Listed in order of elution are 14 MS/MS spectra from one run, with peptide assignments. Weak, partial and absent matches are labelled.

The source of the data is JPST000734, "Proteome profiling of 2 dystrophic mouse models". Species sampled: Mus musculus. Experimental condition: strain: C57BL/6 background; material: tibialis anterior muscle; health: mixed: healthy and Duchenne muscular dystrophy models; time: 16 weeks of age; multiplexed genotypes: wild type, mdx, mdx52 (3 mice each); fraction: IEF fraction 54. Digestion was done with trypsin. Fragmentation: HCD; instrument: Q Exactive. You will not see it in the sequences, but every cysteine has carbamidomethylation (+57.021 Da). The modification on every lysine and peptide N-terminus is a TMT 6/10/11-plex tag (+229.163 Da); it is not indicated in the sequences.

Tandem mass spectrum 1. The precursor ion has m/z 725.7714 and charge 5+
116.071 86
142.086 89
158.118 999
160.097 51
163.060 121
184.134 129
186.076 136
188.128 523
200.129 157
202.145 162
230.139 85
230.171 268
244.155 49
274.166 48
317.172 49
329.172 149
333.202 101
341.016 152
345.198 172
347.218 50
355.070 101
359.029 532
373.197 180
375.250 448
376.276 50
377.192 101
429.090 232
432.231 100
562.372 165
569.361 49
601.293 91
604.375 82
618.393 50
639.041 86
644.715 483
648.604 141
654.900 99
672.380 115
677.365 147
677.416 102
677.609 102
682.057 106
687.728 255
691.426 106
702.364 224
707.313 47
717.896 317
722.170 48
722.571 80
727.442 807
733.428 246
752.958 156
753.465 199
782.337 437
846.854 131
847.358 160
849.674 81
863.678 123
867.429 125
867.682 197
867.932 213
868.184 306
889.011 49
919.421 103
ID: DSPSSSEDREEDEPSSRPVTSQTASKK picked at isotope +1
Match probability: 90%
Peak assignments:
644.715	y14+++
782.337	b12++
230.171	tag ion
687.728	y15+++
753.465	y10++ isotope
345.198	b1
847.358	b13++ isotope
752.958	y10++
846.854	b13++
919.421	b7
432.231	b2
654.900	y8++
604.375	y7++
376.276	y1
722.170	prec-NH3^5
707.313	b17+++

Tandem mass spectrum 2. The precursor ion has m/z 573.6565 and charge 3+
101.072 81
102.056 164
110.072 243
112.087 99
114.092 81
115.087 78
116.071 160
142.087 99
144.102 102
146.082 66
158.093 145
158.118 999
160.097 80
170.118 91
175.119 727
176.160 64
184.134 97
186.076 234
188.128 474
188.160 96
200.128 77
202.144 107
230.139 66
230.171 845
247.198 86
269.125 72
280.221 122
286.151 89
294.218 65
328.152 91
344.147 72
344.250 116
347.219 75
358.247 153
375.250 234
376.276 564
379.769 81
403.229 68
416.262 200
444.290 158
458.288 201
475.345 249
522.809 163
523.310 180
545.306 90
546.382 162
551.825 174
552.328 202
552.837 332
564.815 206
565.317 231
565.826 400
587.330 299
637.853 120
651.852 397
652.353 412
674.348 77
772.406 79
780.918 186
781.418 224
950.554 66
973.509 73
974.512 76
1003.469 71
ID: KQAEEEELQR picked at isotope +1
Match probability: 99%
Peak assignments:
230.171	tag ion
175.119	y1
652.353	b7++ isotope
651.852	b7++
587.330	b6++
458.288	b4++
416.262	y3
523.310	b5++ isotope
102.056	immonium E
522.809	b5++
358.247	b2++
158.093	y1-NH3
112.087	immonium R-NH3
545.306	y4
286.151	y2-NH3
101.072	immonium Q
674.348	y5
1003.469	y8
294.218	b1++

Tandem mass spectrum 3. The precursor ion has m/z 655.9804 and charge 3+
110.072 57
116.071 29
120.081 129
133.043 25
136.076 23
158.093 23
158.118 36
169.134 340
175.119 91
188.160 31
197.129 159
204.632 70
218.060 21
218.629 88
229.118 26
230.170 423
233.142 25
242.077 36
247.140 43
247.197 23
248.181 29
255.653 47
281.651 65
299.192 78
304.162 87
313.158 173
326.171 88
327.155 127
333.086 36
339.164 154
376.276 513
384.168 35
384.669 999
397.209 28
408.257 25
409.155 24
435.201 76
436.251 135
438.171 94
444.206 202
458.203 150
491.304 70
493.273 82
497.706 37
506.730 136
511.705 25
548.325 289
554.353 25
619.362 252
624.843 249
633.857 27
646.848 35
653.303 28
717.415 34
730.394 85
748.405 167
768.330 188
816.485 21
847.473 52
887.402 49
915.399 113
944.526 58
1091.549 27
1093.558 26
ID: CH(ox)GCDFPVEAGDK
Match probability: 70%
Peak assignments:
376.276	y1
230.170	tag ion
548.325	y3
619.362	y4
748.405	y5
120.081	immonium F
438.171	b5++
326.171	internal PVE
730.394	y5-H2O
491.304	y2
944.526	y7
110.072	immonium H
847.473	y6
333.086	internal GCD
397.209	internal PVEA
133.043	immonium C(cam)
511.705	b6++

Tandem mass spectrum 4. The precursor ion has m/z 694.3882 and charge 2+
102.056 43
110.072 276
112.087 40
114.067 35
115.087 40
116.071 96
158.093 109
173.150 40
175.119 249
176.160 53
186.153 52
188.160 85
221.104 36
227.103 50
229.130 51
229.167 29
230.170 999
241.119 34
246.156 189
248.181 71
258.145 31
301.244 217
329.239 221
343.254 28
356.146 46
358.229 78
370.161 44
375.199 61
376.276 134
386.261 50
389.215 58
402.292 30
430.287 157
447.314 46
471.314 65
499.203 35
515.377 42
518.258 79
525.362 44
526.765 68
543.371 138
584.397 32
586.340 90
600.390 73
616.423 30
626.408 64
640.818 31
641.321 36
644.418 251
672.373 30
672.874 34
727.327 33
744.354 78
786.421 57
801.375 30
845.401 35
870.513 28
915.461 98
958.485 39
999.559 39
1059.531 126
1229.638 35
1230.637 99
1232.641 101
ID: VTLTPEEE(me)AR
Match probability: 85%
Alternative assignments: VTLTPEE(me)EAR, probability 5%
The fragments leave the site open.
Peak assignments for the leading candidate:
230.170	tag ion
644.418	b4
175.119	y1
329.239	b1
301.244	a1
246.156	y2
430.287	b2
543.371	b3
1059.531	y9
158.093	y1-NH3
518.258	y4
744.354	y6
626.408	b4-H2O
389.215	y3
229.130	y2-NH3
356.146	internal PEE
525.362	b3-H2O
102.056	immonium E
515.377	a3
112.087	immonium R-NH3
958.485	y8
999.559	b7
845.401	y7
499.203	internal PEEE(me)
727.327	y6-NH3
402.292	a2
616.423	a4
870.513	b6

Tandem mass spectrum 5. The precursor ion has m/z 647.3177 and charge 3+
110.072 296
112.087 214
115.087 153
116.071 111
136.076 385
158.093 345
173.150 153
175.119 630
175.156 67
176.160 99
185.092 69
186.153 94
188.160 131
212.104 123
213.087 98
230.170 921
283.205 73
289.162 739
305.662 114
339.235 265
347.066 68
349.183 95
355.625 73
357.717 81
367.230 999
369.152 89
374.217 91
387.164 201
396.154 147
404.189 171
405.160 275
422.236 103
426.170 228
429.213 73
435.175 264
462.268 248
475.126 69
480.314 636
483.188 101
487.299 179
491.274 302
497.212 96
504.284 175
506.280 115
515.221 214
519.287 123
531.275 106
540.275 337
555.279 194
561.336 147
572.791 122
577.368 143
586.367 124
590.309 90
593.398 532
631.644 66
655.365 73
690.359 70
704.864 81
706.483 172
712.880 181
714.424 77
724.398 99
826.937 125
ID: HILIYSDVAQEDGGR plus a calcium ion in place of two protons (+37.947 Da), site not determined
Match probability: 90%
Peak assignments:
367.230	b1
230.170	tag ion
289.162	y3
480.314	b2
175.119	y1
593.398	b3
136.076	immonium Y
158.093	y1-NH3
110.072	immonium H
339.235	a1
112.087	immonium R-NH3
515.221	y5-H2O
387.164	y4-NH3
555.279	b7++
706.483	b4
404.189	y4

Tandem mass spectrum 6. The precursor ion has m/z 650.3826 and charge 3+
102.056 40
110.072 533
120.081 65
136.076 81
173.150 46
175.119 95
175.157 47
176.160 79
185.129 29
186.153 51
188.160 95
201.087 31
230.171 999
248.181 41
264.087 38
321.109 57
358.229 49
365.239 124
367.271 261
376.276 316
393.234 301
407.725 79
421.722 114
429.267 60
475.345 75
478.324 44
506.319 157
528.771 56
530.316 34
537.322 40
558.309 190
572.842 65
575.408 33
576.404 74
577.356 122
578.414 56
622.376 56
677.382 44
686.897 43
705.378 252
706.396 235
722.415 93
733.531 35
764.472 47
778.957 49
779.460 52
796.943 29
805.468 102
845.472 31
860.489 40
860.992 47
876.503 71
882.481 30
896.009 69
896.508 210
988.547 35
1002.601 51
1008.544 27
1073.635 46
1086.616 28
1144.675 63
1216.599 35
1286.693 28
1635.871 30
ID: YLAEVAAGD(-h2o)DKK
Match probability: 45%
Alternative assignments: YLAEVAAGDD(-h2o)KK, probability 45%
The fragments leave the site open.
Peak assignments for the leading candidate:
230.171	tag ion
376.276	y1
393.234	b1
367.271	y2++
706.396	b4
506.319	b2
365.239	a1
577.356	b3
805.468	b5
722.415	y10++
136.076	immonium Y
876.503	b6
572.842	y7++
1144.675	y7
622.376	y8++
779.460	y11++ isotope
1002.601	y5
778.957	y11++
1073.635	y6
478.324	a2
686.897	y9++
102.056	immonium E
537.322	y6++
733.531	y2
1216.599	b10

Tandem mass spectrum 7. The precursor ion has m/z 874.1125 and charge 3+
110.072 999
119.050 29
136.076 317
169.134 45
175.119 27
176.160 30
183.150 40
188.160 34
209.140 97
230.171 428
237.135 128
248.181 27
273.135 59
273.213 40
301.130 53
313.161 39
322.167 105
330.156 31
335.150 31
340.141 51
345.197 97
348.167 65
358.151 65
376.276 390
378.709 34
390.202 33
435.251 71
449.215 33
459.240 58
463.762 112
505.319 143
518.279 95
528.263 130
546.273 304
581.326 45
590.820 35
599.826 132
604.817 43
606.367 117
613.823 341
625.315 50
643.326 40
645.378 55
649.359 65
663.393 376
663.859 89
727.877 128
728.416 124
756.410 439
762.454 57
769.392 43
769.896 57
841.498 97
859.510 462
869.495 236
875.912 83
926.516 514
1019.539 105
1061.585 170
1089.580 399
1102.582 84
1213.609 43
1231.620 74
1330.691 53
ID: N(deam)GGSPIIGYHVEM(ox)CPVGTEK
Match probability: 99%
Peak assignments:
110.072	immonium H
926.516	b8
859.510	y6
756.410	b6
230.171	tag ion
1089.580	b9
376.276	y1
663.393	y4
613.823	b10++
136.076	immonium Y
546.273	b4
869.495	b7
1061.585	a9
505.319	y2
528.263	b4-H2O
727.877	b12++
237.135	internal HV
728.416	a6
606.367	y3
1019.539	y7
841.498	y6-H2O
345.197	b1
209.140	internal HV-CO
518.279	a4
1102.582	y8-CH4SO
1231.620	y9-CH4SO
358.151	internal GYH
273.135	internal YH-CO
459.240	b3
762.454	y5
645.378	y4-H2O
301.130	internal YH
1330.691	y10-CH4SO
625.315	b5-H2O
604.817	b10-H2O++
643.326	b5

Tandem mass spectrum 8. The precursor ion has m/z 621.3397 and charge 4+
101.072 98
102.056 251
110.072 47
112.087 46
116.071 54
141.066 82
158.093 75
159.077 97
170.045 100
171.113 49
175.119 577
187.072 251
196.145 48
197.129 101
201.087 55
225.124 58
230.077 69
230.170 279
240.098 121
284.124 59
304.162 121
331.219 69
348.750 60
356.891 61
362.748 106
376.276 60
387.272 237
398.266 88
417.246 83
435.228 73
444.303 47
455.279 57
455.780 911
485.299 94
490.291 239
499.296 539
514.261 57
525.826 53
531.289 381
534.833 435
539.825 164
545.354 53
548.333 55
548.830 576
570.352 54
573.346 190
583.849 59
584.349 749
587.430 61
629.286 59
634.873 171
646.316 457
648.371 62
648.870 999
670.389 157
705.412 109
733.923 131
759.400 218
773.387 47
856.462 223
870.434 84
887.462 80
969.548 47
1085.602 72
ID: KHADSVAELGEQIDNLQ(deam)R
Match probability: 99%
Peak assignments:
648.870	b8++
455.780	b4++
584.349	b7++
175.119	y1
548.830	b6++
499.296	b5++
646.316	y5
531.289	y4
230.170	tag ion
187.072	internal AD
102.056	immonium E
490.291	b5-H2O++
759.400	y6
539.825	b6-H2O++
733.923	b10++
304.162	y2
705.412	b9++
362.748	b2++
101.072	immonium Q
159.077	internal AD-CO
398.266	b3++
870.434	y7-NH3
417.246	y3
887.462	y7
158.093	y1-NH3
435.228	y7-H2O++
230.077	internal DN
587.430	b1
629.286	y5-NH3
514.261	y4-NH3
201.087	internal AE
171.113	internal VA
110.072	immonium H
112.087	immonium R-NH3

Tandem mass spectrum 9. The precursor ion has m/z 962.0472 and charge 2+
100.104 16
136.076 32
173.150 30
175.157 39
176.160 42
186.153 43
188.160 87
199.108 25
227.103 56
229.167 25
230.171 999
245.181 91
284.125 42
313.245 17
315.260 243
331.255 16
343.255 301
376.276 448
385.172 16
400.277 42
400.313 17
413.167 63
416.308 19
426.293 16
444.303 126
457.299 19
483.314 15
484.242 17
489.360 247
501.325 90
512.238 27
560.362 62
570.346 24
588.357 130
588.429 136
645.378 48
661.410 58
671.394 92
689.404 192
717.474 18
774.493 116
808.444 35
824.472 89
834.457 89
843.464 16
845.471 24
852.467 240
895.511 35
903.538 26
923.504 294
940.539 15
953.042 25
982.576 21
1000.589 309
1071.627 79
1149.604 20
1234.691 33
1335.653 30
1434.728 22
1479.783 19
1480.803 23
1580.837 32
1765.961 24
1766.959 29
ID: ITGSTYAPEGEVLK
Match probability: 99%
Peak assignments:
230.171	tag ion
376.276	y1
1000.589	y7
343.255	b1
923.504	b7
489.360	y2
315.260	a1
852.467	b6
689.404	b5
588.429	y3
588.357	b4
444.303	b2
774.493	y5
671.394	b5-H2O
501.325	b3
824.472	a6
834.457	b6-H2O
1071.627	y8
413.167	internal PEGE
560.362	a4
661.410	a5
227.103	internal PE
284.125	internal PEG
895.511	a7
1234.691	y9
136.076	immonium Y
1580.837	y13
1335.653	b11
512.238	internal PEGEV
903.538	y6
953.042	prec-H2O++
199.108	internal PE-CO
570.346	b4-H2O
1434.728	b12
982.576	y7-H2O
1149.604	b9
1479.783	y12
416.308	a2
717.474	y4
426.293	b2-H2O
483.314	b3-H2O

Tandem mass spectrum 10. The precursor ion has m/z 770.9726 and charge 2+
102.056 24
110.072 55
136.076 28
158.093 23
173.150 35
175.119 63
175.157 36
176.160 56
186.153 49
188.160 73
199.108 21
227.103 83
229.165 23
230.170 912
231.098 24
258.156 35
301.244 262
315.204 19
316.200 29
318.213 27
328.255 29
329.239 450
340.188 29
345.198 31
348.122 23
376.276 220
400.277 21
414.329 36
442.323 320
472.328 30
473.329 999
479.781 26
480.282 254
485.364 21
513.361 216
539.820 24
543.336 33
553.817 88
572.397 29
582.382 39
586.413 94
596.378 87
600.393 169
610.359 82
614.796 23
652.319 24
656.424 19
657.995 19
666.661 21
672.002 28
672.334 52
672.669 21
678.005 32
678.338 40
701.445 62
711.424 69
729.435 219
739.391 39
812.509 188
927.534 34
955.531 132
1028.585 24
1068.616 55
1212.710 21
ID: VLASEPEIPK
Match probability: 99%
Peak assignments:
473.329	y2
230.170	tag ion
329.239	b1
442.323	b2
301.244	a1
376.276	y1
729.435	b5
513.361	b3
812.509	y5
600.393	b4
955.531	b7
586.413	y3
227.103	internal EP
711.424	b5-H2O
701.445	a5
1068.616	b8
582.382	b4-H2O
414.329	a2
927.534	a7
572.397	a4
340.188	internal PEI
102.056	immonium E
1028.585	y7
485.364	a3
1212.710	y9
199.108	internal EP-CO

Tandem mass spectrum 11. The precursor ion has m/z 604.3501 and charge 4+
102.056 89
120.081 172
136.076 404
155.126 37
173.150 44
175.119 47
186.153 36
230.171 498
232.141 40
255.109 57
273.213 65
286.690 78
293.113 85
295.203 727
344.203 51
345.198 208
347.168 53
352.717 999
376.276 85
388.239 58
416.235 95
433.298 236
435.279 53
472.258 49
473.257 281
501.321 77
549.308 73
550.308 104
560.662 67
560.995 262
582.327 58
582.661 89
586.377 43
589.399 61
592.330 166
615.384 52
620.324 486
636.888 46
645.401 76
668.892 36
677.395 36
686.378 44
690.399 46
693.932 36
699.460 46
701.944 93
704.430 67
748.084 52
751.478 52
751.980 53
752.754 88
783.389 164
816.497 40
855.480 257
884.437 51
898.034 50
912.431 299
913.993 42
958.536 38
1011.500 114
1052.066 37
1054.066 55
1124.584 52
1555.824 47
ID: DAGFYEVILKDDRGK picked at isotope +1
Match probability: 99%
Peak assignments:
352.717	y4++
295.203	y3++
230.171	tag ion
620.324	b4
136.076	immonium Y
912.431	b6
473.257	b3
855.480	b11++
433.298	y2
345.198	b1
120.081	immonium F
592.330	a4
783.389	b5
1011.500	b7
416.235	b2
701.944	y8++
102.056	immonium E
293.113	internal YE
376.276	y1
286.690	y3-NH3++
501.321	y9+++
645.401	y7++
704.430	y4
589.399	y3
388.239	a2
751.980	y9++ isotope
1124.584	b8
751.478	y9++
344.203	y4-NH3++
884.437	a6
636.888	y7-NH3++
699.460	internal ILKD
690.399	y14+++
586.377	internal LKD

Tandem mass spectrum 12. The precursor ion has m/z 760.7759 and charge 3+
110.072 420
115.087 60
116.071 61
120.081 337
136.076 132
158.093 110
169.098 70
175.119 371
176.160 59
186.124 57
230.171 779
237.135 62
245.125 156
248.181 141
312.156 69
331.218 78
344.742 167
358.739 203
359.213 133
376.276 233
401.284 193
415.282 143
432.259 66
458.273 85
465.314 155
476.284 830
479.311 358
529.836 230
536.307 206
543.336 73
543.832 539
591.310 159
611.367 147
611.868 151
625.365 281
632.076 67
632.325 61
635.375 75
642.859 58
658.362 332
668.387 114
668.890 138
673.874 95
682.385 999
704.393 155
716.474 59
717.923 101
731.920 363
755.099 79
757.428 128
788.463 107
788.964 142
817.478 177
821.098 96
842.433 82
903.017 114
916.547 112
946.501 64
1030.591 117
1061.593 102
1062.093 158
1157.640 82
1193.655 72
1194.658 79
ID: EKIQEYNVLLDTLSR picked at isotope +1
Match probability: 99%
Peak assignments:
682.385	b7++
476.284	y4
230.171	tag ion
543.832	b5++
175.119	y1
731.920	b8++
479.311	b4++
625.365	b6++
358.739	b2++
817.478	y7
591.310	y5
245.125	y2-NH3
704.393	y6
415.282	b3++
788.964	b9++ isotope
359.213	b1
136.076	immonium Y
1030.591	y9
916.547	y8
158.093	y1-NH3
788.463	b9++
673.874	b7-NH3++
458.273	y4-H2O
1194.658	y10 isotope
331.218	a1
1193.655	y10
716.474	b2

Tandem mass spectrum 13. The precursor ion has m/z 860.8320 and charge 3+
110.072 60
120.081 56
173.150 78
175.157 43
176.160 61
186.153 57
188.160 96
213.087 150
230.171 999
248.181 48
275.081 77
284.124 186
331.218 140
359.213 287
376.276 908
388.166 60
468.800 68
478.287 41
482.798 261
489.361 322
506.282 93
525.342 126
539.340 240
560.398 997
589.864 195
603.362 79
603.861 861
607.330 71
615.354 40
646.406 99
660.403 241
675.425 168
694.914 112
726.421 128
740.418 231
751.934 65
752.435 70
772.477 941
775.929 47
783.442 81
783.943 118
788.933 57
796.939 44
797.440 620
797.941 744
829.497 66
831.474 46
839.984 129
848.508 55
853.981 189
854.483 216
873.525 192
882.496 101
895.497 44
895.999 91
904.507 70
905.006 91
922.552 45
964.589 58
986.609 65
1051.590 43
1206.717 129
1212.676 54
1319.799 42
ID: EFTKLEICNLTPDALK picked at isotope +1
Match probability: 99%
Peak assignments:
230.171	tag ion
560.398	y3
772.477	y5
376.276	y1
603.861	b6++
797.941	b9++ isotope
797.440	b9++
489.361	y2
359.213	b1
482.798	b4++
660.403	b7++
539.340	b5++
740.418	b8++
854.483	b10++ isotope
873.525	y6
853.981	b10++
284.124	internal PDA
675.425	y4
213.087	internal PD
331.218	a1
1206.717	b6
506.282	b2
895.999	b11-NH3++
905.006	b11++ isotope
275.081	internal CN
607.330	b3
904.507	b11++
986.609	y7
388.166	internal ICN
964.589	b4
788.933	b9-NH3++
120.081	immonium F
895.497	b11-H2O++
1319.799	b7
478.287	a2

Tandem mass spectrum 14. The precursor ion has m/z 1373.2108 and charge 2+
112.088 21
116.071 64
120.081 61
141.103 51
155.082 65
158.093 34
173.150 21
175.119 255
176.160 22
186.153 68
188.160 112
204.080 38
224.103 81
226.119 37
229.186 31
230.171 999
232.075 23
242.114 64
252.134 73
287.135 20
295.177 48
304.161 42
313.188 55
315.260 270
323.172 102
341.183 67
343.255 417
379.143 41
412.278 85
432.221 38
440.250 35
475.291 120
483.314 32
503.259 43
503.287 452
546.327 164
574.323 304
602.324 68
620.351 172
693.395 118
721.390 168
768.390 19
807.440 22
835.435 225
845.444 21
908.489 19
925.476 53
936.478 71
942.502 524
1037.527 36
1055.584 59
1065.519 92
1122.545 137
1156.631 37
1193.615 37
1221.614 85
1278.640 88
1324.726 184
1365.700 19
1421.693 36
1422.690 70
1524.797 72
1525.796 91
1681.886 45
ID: ICAFNTEGVGE(me)PATIPGSVVAQER
Match probability: 90%
Peak assignments:
230.171	tag ion
942.502	y9
503.287	b2
343.255	b1
574.323	b3
315.260	a1
175.119	y1
835.435	b5
1324.726	y13
721.390	b4
546.327	a3
1122.545	b8
475.291	a2
693.395	a4
1065.519	b7
1525.796	y15 isotope
1278.640	b10
1221.614	b9
224.103	internal PGS-H2O
1524.797	y15
936.478	b6
602.324	y5
341.183	internal PGSV
155.082	internal PG
242.114	internal PGS
120.081	immonium F
1055.584	y10
925.476	y9-NH3
503.259	y4
304.161	y2
379.143	internal CAF
204.080	internal CA-CO
432.221	y3
1193.615	a9
1156.631	y11
1037.527	a7
1421.693	b11
440.250	internal PGSVV
158.093	y1-NH3
232.075	internal CA
807.440	a5
112.088	immonium R-NH3
845.444	y8
287.135	y2-NH3
908.489	a6